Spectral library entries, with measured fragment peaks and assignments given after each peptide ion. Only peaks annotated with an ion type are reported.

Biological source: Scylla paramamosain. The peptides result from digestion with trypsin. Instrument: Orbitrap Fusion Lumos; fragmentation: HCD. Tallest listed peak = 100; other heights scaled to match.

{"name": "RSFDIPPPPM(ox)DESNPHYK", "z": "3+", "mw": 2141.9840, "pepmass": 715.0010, "msms": [[619.319, 100, "b5"], [506.235, 99, "b4"], [110.071, 21, "Imm-H"], [544.287, 14, "y4"], [235.119, 12, "internal PH"], [1169.520, 11, "y10-64"], [129.102, 11, "y1-18"], [136.076, 10, "Imm-Y"], [1266.575, 8, "y11-64"], [310.176, 5, "y2"], [358.690, 5, "b6^2+"], [120.081, 5, "Imm-F"], [207.124, 4, "internal PH-28"], [591.323, 4, "a5"], [488.225, 4, "b4-18"], [447.235, 3, "y3"], [874.404, 3, "y7"], [489.208, 3, "b4-17"], [147.113, 3, "y1"], [301.130, 3, "internal HY"], [1072.469, 3, "y9-64"], [1233.522, 2, "y10"], [745.359, 2, "y6"], [989.431, 2, "y8"], [195.113, 2, "internal PP"], [1330.572, 2, "y11"], [273.135, 2, "internal HY-28"], [102.055, 2, "Imm-E"], [398.183, 2, "internal PHY"], [1363.629, 2, "y12-64"]]}
Match confidence: 0.98

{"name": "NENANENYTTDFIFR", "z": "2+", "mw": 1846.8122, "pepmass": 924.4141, "msms": [[175.119, 100, "y1"], [120.081, 77, "Imm-F"], [582.339, 65, "y4"], [136.076, 54, "Imm-Y"], [216.098, 40, "a2"], [244.092, 39, "b2"], [158.092, 32, "y1-17"], [226.082, 28, "b2-18"], [305.160, 24, "y2-17"], [899.460, 23, "y7"], [1176.566, 21, "y9"], [1062.527, 20, "y8"], [798.414, 19, "y6"], [322.187, 18, "y2"], [358.136, 17, "b3"], [102.055, 15, "Imm-E"], [429.173, 13, "b4"]]}
Match confidence: 0.99